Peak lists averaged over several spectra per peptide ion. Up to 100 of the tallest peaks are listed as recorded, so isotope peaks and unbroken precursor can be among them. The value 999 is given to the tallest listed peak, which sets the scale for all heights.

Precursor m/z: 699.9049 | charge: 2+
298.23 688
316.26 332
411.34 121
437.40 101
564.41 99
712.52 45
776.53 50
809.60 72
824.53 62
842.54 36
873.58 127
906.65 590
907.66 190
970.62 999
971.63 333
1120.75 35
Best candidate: TITIPPAQAVM[Oxidation]LK
Confidence: probable, 90%
Chemical formula: C63H111N15O18S
Theoretical neutral mass: 1397.7952 Da
Intensity explained: 71%
Order not fixed by the main ion series: T1-T3, A7-K13
Peaks accounted for: 298.23 -> b3-H2O+, 316.26 -> b3+, 411.34 -> b4-H2O+, 437.40 -> y8++, 776.53 -> y7+, 873.58 -> y8+, 970.62 -> y9+, 971.63 -> y9+ iso1

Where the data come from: Species: Zea mays. The experiment used HCD for fragmentation. The fragment scans are low resolution (about ±0.5 m/z).